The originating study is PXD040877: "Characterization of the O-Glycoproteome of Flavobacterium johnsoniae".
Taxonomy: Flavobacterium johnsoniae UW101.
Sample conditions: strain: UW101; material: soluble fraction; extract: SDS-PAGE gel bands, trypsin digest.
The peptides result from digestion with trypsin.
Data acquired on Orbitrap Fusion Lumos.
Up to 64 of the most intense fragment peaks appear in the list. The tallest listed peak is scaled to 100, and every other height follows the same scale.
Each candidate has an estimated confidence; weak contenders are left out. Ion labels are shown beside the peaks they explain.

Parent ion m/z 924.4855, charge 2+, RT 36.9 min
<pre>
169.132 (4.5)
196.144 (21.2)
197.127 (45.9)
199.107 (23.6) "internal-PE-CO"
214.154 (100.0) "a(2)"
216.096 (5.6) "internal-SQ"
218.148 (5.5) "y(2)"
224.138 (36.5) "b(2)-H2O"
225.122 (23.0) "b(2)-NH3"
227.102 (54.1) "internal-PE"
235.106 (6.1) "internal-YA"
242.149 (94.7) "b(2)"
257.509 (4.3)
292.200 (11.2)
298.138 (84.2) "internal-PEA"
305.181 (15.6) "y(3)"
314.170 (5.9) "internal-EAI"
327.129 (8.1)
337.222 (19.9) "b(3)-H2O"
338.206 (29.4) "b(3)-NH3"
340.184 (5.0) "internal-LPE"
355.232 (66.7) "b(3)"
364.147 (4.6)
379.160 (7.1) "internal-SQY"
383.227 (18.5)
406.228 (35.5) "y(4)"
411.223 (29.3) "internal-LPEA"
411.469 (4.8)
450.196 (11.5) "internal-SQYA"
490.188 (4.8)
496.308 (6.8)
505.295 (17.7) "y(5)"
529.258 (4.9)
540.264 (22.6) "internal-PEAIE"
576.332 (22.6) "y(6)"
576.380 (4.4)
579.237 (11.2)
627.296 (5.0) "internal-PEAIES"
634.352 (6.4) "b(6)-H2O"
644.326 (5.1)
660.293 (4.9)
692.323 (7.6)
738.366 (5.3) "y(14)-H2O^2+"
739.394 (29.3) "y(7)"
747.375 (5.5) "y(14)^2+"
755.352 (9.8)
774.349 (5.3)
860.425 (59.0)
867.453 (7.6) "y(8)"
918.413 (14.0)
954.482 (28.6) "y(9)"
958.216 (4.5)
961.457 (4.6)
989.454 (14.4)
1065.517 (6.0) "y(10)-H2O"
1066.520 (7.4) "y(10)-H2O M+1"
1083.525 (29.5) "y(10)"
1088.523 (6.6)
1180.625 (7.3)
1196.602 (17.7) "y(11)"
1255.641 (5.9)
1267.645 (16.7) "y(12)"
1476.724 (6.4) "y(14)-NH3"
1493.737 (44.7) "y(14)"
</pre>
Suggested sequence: QLLPEAIESQYAVTSAK
Est. probability: 99%
Other candidates: -
Modifications: none | Theoretical neutral mass: 1846.9676 Da | Precursor error: -6.1 ppm | Matched intensity: 76% | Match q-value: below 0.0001 | Observed mass: 1846.956 Da | Order taken from the database: Q1-L2, P4-E5, A16-K17